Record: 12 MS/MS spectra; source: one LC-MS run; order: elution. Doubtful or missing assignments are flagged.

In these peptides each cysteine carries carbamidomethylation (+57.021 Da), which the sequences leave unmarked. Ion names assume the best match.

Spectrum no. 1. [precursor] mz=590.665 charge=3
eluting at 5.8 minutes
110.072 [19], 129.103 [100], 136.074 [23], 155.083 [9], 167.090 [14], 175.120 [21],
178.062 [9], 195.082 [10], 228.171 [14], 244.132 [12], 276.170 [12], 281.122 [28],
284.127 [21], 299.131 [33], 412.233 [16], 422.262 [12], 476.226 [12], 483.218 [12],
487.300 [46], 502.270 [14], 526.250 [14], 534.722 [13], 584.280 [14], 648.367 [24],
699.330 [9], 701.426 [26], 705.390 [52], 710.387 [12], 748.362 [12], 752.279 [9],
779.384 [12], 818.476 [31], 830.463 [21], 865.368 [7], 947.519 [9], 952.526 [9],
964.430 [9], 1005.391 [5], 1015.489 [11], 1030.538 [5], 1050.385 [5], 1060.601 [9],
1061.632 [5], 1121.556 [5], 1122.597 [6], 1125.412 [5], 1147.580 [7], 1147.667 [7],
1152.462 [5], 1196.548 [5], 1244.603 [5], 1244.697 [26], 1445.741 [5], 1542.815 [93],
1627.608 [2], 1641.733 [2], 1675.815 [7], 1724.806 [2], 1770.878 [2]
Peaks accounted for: y5 648.37; y6 +G 705.39; y7 +L 818.48; y8 +E 947.52; y9 +I 1060.60; y11 +PS 1244.70; y13 +SN 1445.74; y14 +P 1542.82; b2 +VK 228.17; b7 710.39; b8^2+ +I 412.23; b9 +E 952.53; b11 +LG 1122.60; y1-H2O 129.10; PSNPS internal 483.22
ID: VKPSNPSIELGPEFKK (confident)
Theoretical neutral mass: 1768.9723 Da

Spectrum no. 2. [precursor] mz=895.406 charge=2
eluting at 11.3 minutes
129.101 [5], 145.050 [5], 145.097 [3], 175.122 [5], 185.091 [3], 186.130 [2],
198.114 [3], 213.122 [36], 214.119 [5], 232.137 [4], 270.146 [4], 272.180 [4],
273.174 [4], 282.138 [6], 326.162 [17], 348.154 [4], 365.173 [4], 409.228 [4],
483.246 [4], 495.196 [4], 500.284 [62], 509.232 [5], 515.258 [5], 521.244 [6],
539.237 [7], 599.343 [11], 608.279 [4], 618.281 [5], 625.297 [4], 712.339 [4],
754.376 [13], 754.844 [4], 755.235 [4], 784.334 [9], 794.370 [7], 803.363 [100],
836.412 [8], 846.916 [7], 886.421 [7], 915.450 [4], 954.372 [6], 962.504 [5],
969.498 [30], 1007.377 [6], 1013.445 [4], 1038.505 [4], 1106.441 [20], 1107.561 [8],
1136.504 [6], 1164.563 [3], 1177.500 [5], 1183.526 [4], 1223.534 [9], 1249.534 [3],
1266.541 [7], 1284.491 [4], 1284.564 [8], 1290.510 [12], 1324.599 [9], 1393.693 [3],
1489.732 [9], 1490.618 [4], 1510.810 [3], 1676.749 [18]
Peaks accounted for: y1 +R 175.12; y4 +PVE 500.28; y5 +V 599.34; y9 969.50; y10 +S(+79.97) 1136.50; y11 +S 1223.53; y12 +T 1324.60; y14^2+ +PS 754.84; y15^2+ +P 803.36; y16 +A 1676.75; b2 +(+42.01)-AA 185.09; b13 1290.51; y10-H3PO4 1038.51; y15-H3PO4^2+ 754.38; y15-H2O^2+ 794.37
ID: (+42.01)-AAPPSTSS(+79.97)PSGEVPVER (confident)
Theoretical neutral mass: 1788.7931 Da

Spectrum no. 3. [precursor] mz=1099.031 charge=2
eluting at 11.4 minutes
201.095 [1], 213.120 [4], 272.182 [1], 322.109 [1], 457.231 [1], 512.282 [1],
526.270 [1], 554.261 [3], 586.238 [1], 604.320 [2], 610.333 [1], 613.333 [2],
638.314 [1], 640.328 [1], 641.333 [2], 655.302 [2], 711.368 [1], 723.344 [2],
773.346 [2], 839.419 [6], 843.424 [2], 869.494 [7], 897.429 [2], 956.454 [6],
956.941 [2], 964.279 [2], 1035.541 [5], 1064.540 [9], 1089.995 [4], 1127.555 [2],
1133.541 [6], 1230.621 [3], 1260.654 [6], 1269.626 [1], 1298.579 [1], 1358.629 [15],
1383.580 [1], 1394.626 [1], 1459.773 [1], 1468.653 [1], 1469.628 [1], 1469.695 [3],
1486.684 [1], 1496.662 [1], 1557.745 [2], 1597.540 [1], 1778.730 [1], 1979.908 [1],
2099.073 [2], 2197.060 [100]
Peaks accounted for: y6 604.32; y11 1133.54; y13 +PQ 1358.63; y14 +Q 1486.68; y15 +A 1557.75; y18^2+ +PEQ 956.45; b6 640.33; b7 +A 711.37; b8 +Q 839.42; b10 +PQ 1064.54; b19 1979.91; y11-H3PO4 1035.54; y13-H3PO4 1260.65; y14-NH3 1469.70; y15-H3PO4 1459.77; b12-H3PO4 1230.62; precursor 2197.06
ID: ALTPEQAQPQPS(+79.97)PPAVTADKA (fairly confident); or ALTPEQAQPQPSPPAVT(+79.97)ADKA (doubtful)
Theoretical neutral mass: 2196.0464 Da

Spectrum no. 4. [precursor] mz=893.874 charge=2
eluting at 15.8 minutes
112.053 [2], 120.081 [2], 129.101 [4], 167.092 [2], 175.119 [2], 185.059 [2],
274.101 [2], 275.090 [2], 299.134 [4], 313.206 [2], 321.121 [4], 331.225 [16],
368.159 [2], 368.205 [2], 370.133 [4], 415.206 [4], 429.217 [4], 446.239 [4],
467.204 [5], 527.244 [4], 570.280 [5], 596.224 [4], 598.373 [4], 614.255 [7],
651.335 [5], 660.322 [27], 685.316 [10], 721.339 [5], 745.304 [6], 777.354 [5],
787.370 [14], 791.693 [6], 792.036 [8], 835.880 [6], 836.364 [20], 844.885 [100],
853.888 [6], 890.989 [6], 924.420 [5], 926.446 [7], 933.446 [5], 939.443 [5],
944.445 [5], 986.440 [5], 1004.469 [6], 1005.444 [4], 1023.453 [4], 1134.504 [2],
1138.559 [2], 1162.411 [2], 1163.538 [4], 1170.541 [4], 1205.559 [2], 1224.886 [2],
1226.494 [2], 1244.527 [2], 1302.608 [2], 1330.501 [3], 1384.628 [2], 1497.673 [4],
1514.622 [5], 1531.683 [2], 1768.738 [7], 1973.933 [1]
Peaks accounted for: y1 +R 175.12; y2 +R 331.23; y3 +D 446.24; y8 933.45; y9 +A 1004.47; y12^2+ +PFA 660.32; y16^2+ 836.36; b13 1226.49; y3-NH3 429.22; y11-NH3 1205.56; y12-NH3 1302.61; y16-H3PO4^2+ 787.37; b5-H3PO4 370.13; b7-H3PO4 614.26; b11-H3PO4 926.45; b16-H3PO4 1514.62; precursor-H3PO4^2+ 844.89; imm(F) 120.08
ID: DGGAS(+79.97)PFAAAVSDDDRR (confident)
Theoretical neutral mass: 1785.7319 Da

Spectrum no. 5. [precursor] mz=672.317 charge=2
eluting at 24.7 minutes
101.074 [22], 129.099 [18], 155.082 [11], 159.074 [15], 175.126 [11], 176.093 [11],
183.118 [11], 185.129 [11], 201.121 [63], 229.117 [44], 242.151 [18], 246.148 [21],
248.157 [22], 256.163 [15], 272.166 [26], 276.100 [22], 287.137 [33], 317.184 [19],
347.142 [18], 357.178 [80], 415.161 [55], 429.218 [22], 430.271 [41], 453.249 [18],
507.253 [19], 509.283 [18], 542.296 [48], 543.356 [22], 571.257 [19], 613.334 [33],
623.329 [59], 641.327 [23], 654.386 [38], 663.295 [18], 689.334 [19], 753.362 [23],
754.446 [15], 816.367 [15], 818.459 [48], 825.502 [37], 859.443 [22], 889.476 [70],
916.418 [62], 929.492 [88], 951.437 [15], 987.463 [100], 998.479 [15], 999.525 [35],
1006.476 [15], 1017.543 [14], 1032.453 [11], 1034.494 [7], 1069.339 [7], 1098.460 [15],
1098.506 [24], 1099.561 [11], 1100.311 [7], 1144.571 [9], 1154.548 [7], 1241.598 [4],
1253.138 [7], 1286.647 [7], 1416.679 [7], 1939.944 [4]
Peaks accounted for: y2 +TK 248.16; y3 +S(+79.97) 415.16; y5 +LL 641.33; y7 +M(+15.99)Q 916.42; y8 +A 987.46; b2 +DL 229.12; b3 +Q 357.18; b8 929.49; y3-H3PO4 317.18; y4-H3PO4 430.27; y5-H3PO4 543.36; y7-H3PO4 818.46; y8-H3PO4 889.48; y9-H3PO4 1017.54; y9-NH3 1098.51; y9-H3PO4^2+ 509.28; b9-H3PO4 998.48; b10-H3PO4 1099.56; a2 201.12; precursor-H3PO4^2+ 623.33; LQ internal 242.15; M(+15.99)Q internal 276.10
ID: DLQAM(+15.99)QLLS(+79.97)TK (fairly confident); or DLQAM(+15.99)QLLST(+79.97)K (doubtful)
Theoretical neutral mass: 1342.6204 Da

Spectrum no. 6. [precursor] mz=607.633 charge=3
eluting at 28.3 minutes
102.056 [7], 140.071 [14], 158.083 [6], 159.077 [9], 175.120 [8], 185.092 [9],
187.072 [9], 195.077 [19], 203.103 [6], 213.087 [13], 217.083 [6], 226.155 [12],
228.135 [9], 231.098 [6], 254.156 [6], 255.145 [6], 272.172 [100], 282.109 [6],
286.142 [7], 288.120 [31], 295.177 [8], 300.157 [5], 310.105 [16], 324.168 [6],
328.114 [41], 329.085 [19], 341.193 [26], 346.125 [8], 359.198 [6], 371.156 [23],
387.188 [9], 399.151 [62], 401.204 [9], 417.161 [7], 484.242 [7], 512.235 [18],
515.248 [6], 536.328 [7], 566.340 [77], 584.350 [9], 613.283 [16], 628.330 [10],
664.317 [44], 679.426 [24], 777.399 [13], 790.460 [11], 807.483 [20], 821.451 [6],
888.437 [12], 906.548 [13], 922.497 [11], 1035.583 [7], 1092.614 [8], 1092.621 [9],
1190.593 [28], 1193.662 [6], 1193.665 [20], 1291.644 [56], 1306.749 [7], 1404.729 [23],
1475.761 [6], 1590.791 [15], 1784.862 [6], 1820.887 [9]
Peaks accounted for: y1 +R 175.12; y2 +P 272.17; y5 +PKS(+79.97) 664.32; y6 +L 777.40; y10 1190.59; y11 +T 1291.64; y12 +L 1404.73; y13 +A 1475.76; y14 +D 1590.79; b2 +ET 231.10; b3 +D 346.13; b4 +A 417.16; y2-NH3 255.15; y3-H3PO4 341.19; y5-H3PO4 566.34; y6-H3PO4 679.43; y7-H3PO4 807.48; y7-NH3 888.44; y8-H3PO4 906.55; y10-H3PO4 1092.61; y11-H3PO4 1193.67; y12-H3PO4 1306.75; b2-H2O 213.09; b3-H2O 328.11; b4-H2O 399.15; b5-H2O 512.24; b6-H2O 613.28; a1 102.06; a2 203.10; precursor 1820.89; TG internal 159.08; DA internal 187.07; TD internal 217.08; PK internal 226.16; VQ internal 228.14; GEV internal 286.14; TDA internal 288.12; DAL internal 300.16; TGEV internal 387.19; TDAL internal 401.20
ID: ETDALTGEVQLPKS(+79.97)PR (confident)
Theoretical neutral mass: 1819.8717 Da

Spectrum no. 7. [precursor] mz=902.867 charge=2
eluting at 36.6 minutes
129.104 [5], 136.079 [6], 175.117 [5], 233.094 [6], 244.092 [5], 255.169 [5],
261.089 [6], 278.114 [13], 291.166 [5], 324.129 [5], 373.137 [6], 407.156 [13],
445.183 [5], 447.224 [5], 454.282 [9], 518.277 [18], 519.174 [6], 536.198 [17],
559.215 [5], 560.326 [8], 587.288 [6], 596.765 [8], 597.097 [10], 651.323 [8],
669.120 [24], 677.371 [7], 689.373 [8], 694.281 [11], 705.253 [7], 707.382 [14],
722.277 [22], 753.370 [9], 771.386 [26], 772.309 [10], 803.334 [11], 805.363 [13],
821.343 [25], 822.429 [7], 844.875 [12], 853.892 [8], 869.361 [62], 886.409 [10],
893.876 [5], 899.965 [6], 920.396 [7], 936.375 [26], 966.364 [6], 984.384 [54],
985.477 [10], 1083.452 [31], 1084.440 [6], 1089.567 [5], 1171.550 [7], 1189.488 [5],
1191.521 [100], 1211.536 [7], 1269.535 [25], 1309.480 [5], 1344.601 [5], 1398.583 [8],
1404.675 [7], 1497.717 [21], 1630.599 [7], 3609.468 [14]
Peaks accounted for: y1 +R 175.12; y4 +PM(+15.99)V 518.28; y6 +SS(+79.97) 772.31; y7 +P 869.36; y8 +D 984.38; y9 +V 1083.45; y10 +W 1269.54; y11 +E 1398.58; b2 +YN 278.11; b3 +E 407.16; b4 +E 536.20; b5 +W 722.28; b6 +V 821.34; b7 +D 936.38; b13 1630.60; y5-H3PO4 587.29; y7-H3PO4 771.39; y7-CH4SO 805.36; y8-H3PO4 886.41; y8-H2O 966.36; y9-H3PO4 985.48; y10-H3PO4 1171.55; b2-NH3 261.09; b4-NH3 519.17; b5-NH3 705.25; b6-H2O 803.33; b10-H3PO4 1189.49; a5 694.28; NE internal 244.09; NEE internal 373.14; NEEW internal 559.22
ID: YNEEWVDPSS(+79.97)PM(+15.99)VR (fairly confident)
Theoretical neutral mass: 1803.7175 Da

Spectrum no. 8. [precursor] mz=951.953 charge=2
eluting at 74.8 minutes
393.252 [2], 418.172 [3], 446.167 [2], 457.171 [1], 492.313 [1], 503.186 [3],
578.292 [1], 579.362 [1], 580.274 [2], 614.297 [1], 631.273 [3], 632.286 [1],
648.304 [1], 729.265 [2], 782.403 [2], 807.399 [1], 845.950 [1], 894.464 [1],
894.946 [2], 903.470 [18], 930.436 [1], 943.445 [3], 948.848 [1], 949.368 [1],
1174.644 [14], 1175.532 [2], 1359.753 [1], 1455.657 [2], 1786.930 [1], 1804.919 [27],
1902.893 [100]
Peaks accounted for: y3 +FVK 393.25; y4 +V 492.31; y12 1174.64; y14 +GK 1359.75; b7 729.27; b9^2+ +PS 457.17; b5-H3PO4 446.17; b6-H3PO4 503.19; b7-H3PO4 631.27; precursor-NH3^2+ 943.45; precursor 1902.89
ID: DGGS(+79.97)FGKPSGGPSLSVFVK (fairly confident)
Theoretical neutral mass: 1901.8924 Da

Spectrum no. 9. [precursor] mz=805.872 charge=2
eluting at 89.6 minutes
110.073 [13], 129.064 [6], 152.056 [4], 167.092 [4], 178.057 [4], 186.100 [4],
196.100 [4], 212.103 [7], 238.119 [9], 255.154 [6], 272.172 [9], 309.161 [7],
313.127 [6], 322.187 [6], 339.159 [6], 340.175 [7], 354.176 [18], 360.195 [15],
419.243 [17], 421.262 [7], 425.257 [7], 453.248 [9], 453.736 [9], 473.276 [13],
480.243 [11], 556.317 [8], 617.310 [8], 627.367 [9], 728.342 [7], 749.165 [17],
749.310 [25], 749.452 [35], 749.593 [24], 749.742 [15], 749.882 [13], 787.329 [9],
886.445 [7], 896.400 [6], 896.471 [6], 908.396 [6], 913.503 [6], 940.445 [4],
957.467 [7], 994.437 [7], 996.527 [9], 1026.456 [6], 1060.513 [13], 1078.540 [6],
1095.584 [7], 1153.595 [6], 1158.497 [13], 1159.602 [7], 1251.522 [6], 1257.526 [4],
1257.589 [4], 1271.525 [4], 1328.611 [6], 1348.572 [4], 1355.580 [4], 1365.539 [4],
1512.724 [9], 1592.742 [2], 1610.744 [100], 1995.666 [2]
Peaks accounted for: y3 +NAR 360.20; y4 +L 473.28; y10 1158.50; y11 +V 1257.59; y12 +A 1328.61; b3 +GGP 212.10; b5 +AA 354.18; b6 +V 453.25; b8 +M(+15.99)Q 728.34; b13 1251.52; y5-H3PO4 556.32; y6-H3PO4 627.37; y9-H3PO4 913.50; y9-NH3 994.44; y10-H3PO4 1060.51; y11-H3PO4 1159.60; b14-NH3 1348.57; precursor 1610.74
ID: GGPAAVM(+15.99)QSAAT(+79.97)LNAR (fairly confident); or GGPAAVM(+15.99)QS(+79.97)AATLNAR (doubtful)
Theoretical neutral mass: 1609.7284 Da

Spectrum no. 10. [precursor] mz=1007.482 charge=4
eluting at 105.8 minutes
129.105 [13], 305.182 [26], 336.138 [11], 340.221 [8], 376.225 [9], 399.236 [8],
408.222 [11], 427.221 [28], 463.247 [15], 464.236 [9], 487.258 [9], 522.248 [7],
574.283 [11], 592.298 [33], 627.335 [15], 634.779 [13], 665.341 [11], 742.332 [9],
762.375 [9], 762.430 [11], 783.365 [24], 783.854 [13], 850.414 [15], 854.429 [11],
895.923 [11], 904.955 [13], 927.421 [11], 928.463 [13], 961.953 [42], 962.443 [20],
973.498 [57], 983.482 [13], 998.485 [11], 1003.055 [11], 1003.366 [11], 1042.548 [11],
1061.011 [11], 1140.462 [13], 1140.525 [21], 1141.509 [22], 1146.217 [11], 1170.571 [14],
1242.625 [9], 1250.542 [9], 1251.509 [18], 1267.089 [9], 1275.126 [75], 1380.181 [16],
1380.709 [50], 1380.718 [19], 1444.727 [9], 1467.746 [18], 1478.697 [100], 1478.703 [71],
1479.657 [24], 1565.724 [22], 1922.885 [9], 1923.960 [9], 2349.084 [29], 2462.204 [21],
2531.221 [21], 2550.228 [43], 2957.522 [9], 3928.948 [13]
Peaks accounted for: y3 +SAK 305.18; y4 +A 376.23; y5 +S 463.25; y6 +E 592.30; y10 973.50; y10^2+ 487.26; y12^2+ +QS(+79.97) 634.78; y14 +PI 1478.70; y15 +S 1565.72; y15^2+ 783.37; b8^2+ 464.24; b11 +PFA 1242.63; b12^2+ +S 665.34; b17 1922.89; b17^2+ 961.95; b19^2+ +PT 1061.01; b21 +LD 2349.08; b22 +I 2462.20; b23^2+ +S 1275.13; b23^3+ 850.41; b25^2+ +PI 1380.18; y6-H2O 574.28; y12-H3PO4 1170.57; y12-H2O 1250.54; y12-NH3 1251.51; y14-H3PO4 1380.71; y15-H3PO4 1467.75; b16-NH3^2+ 895.92; b23-H2O 2531.22; b27-H3PO4^2+ 1478.70; DPTL internal 427.22; PTLDIS internal 627.34
ID: SSIKPHYNPFASTFETDPTLDISPIQS(+79.97)PNAVESASAK (fairly confident)
Theoretical neutral mass: 4025.8936 Da

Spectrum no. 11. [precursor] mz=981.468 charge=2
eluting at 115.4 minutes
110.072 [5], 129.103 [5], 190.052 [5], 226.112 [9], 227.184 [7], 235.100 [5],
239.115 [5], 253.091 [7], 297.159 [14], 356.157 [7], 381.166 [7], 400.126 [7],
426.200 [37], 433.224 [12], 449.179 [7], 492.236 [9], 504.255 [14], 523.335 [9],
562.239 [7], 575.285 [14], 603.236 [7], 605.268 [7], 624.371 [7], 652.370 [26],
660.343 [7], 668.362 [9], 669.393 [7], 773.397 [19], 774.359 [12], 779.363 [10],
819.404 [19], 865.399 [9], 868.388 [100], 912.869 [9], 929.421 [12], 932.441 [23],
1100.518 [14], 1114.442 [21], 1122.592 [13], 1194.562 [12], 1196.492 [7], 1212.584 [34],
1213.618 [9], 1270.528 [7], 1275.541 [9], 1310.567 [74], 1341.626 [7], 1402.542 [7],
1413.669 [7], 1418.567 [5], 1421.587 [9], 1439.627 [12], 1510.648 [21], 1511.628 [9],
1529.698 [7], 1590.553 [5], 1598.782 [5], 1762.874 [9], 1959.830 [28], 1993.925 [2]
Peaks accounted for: y5 504.26; y6 +A 575.29; y8 +PT 773.40; y11 +SSS(+79.97) 1114.44; y13 +PV 1310.57; y14 +E 1439.63; y15 +A 1510.65; y17^2+ +PQ 868.39; b6 652.37; b15 1529.70; y12-NH3 1196.49; y13-H3PO4 1212.58; y14-H3PO4 1341.63; y14-H2O 1421.59; y17-H3PO4^2+ 819.40; a6 624.37; PQAE internal 426.20
ID: ILPQAEPVSSS(+79.97)PTAASGNR (leaning); or ILPQAEPVS(+79.97)SSPTAASGNR (doubtful); or ILPQAEPVSS(+79.97)SPTAASGNR (doubtful)

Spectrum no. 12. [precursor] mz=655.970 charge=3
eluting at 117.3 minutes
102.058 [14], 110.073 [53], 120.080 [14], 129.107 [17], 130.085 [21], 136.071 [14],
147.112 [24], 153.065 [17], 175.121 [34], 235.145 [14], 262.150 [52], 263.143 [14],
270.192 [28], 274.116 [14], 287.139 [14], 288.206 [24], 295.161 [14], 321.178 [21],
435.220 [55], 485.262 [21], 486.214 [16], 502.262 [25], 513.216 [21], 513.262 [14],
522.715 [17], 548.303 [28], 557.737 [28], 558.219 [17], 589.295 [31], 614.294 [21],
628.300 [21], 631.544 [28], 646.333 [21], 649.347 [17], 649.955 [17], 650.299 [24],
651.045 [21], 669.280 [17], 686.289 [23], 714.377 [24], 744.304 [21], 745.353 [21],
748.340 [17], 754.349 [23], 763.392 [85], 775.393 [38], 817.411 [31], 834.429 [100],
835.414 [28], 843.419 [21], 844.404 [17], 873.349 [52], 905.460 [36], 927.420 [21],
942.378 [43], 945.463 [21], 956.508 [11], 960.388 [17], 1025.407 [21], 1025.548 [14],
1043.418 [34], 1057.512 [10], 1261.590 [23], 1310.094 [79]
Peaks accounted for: y1 +K 147.11; y3 +SS 321.18; y4 +N 435.22; y5 +L 548.30; y6 +T 649.35; y7 +N 763.39; y8 +A 834.43; y9 +A 905.46; b2 +RL 270.19; b6 744.30; b7 +E 873.35; b8 +S 960.39; y1-NH3 130.09; y8-NH3 817.41; y13-H2O 1261.59; b5-H2O 669.28; b8-H2O 942.38; b9-H2O 1043.42; b10-H2O^2+ 557.74; b10-NH3^2+ 558.22; precursor-H2O^3+ 649.96; precursor-NH3^3+ 650.30
ID: RLSY(+79.97)SGESTAANTLNSSK (leaning); or RLS(+79.97)YSGESTAANTLNSSK (doubtful); or RLSYS(+79.97)GESTAANTLNSSK (doubtful)

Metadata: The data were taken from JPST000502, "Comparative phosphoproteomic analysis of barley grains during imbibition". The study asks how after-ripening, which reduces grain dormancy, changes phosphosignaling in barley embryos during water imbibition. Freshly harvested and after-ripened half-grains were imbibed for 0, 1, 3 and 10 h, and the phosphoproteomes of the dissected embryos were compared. Experimental condition: organism: Hordeum vulgare; strain: Golden Promise; material: embryo; extract: phosphopeptide enrichment (HAMMOC, titania). Protease used: trypsin. Measurements were performed with TripleTOF 5600 as the instrument.